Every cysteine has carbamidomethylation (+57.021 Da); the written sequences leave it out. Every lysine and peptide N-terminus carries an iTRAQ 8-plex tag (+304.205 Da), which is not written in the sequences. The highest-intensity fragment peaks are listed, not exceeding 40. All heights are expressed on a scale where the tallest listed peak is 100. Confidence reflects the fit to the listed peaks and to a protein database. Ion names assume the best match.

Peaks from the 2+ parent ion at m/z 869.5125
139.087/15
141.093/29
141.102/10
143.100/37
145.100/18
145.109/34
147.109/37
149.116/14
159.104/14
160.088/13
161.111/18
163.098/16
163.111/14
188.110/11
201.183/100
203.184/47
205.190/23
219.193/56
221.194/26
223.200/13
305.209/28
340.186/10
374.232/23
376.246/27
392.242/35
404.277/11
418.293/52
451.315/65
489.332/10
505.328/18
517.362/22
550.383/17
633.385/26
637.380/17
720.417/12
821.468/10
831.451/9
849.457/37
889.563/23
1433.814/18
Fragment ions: 376.25 = b1; 451.32 = y1; 489.33 = b2; 720.42 = y4-H2O
Sequences that fit:
1. AILDSVPEASK, 0.90
Mods: only the fixed ones
Calculated monoisotopic mass: 1737.0134 Da
Protein: peptidylprolyl isomerase (MAE_13090, B0JTU3)
Location: 107-117
Species: Microcystis aeruginosa
Residues the ladder does not order: L3-S10

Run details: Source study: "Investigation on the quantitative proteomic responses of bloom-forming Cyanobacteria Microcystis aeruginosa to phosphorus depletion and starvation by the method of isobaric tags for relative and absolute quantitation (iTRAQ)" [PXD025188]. Sample from Microcystis aeruginosa. The sample: strain: FACHB-905; material: cells; medium: BG-11 with varied phosphorus; time: 7 days; mixed conditions: phosphorus 5.4 mg/L (2 replicates), 0.054 mg/L (3 replicates), 0 mg/L (3 replicates); fraction: SCX fraction 5. Digestion: trypsin. Fragmentation was carried out by HCD, with Q Exactive HF as the instrument.